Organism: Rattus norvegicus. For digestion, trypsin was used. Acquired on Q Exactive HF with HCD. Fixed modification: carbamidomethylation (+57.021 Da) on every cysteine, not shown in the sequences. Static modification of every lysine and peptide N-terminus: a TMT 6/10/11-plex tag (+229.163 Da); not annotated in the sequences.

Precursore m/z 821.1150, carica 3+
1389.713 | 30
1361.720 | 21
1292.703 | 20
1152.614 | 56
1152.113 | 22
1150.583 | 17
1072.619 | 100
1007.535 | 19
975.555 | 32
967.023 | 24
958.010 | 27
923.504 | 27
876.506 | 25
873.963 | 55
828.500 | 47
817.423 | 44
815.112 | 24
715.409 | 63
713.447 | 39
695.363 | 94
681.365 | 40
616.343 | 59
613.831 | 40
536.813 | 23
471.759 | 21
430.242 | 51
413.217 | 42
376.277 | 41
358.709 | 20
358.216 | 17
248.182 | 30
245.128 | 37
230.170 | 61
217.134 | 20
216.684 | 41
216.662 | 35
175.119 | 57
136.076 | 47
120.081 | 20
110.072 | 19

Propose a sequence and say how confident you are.
1. GLCRPENIGYPFLVSVPASR (prob. 99%)

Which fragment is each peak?
120.081,immonium F
136.076,immonium Y
175.119,y1
230.170,tag ion
245.128,y2-17
358.216,int PFL
358.709,b4^2
413.217,y4-17
430.242,y4
471.759,b6^2
536.813,y10^2
613.831,b9^2
616.343,y6
695.363,b10^2
715.409,y7
815.112,precursor-18^3
817.423,b12^2
828.500,y8
873.963,b13^2
923.504,b14^2
958.010,b15-18^2
967.023,b15^2
975.555,y9
1007.535,b16-18^2
1072.619,y10
1152.614,b8-17
1292.703,y12
1361.720,a10
1389.713,b10

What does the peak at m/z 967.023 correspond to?
The peak at m/z 967.023 is b15^2: the first 15 residues (GLCRPENIGYPFLVS), charge 2+.

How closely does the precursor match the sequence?
Computed m/z 821.1123, giving +3.3 ppm error.

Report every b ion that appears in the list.
b4, b6, b9, b10, b12, b13, b14 and b15.